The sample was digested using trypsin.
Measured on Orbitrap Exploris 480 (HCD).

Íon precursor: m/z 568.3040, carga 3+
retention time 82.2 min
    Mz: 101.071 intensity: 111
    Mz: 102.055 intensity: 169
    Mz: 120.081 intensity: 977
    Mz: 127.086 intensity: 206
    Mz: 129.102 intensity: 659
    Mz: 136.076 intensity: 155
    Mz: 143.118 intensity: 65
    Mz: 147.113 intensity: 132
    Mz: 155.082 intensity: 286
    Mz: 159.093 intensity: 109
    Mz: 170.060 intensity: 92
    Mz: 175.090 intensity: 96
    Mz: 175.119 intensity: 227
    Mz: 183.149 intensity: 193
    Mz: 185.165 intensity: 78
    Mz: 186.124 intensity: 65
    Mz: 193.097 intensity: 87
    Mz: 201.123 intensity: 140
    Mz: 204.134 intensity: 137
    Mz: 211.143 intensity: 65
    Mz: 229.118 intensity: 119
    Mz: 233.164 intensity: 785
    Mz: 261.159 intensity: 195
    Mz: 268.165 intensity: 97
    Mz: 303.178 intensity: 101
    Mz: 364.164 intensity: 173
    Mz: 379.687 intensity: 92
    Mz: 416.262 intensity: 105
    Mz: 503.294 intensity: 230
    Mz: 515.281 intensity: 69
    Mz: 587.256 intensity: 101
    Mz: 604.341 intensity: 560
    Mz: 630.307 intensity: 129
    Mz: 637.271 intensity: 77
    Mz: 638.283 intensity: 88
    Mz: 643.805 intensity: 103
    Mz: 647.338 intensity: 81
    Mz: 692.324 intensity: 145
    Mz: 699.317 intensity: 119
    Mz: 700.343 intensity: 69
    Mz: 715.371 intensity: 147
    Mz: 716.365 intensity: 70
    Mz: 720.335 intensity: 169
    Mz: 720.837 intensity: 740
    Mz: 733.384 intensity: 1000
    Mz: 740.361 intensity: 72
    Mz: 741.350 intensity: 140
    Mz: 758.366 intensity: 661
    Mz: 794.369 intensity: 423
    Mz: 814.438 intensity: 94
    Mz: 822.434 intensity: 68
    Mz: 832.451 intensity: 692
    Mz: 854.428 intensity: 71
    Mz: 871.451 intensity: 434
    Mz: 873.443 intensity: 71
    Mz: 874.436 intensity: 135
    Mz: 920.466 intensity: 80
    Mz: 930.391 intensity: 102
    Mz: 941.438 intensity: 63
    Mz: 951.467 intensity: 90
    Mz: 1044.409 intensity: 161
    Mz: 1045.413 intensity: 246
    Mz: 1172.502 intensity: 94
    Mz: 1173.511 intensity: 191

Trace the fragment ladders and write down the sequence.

The precursor ion (m/z 568.3040, charge 3+) has a neutral mass of 1701.890 Da.

y series | from C-terminus | start H2O + H+ (19.018):
y1 175.119: +156.101 = R
y2 303.178: +128.059 = Q
y3 416.262: +113.084 = L/I
y4 503.294: +87.032 = S
y5 604.341: +101.047 = T
y6 733.384: +129.043 = E
y7 832.451: +99.067 = V
From the last y ion up to MH+: 870.45 = a stretch of undetermined residues

b series, reading in from the N-terminus, initial value a proton (1.007):
b 515.281: +514.274 = a stretch of undetermined residues
b 630.307: +115.026 = D
b 758.366: +128.059 = Q
b 871.451: +113.085 = L/I

The steps fix {514.274}DQLVETSLQR, where a mass stands for residues that they leave open. L = Leu or Ile.

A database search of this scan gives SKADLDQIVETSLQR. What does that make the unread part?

514.274: SKADL, 514.275 by calculation
Whole peptide: calculated 1701.890 Da, measured 1701.890.

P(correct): 0.98
Fragment assignments: 175.12 (y1), 303.18 (y2), 416.26 (y3), 503.29 (y4), 604.34 (y5), 733.38 (y6), 832.45 (y7), 515.28 (b5), 630.31 (b6), 758.37 (b7), 379.69 (b7^2), 871.45 (b8), 715.37 (y6-H2O), 814.44 (y7-H2O), 740.36 (b7-H2O), 854.43 (b8-NH3), 101.07 (Imm-Q), 102.06 (Imm-E)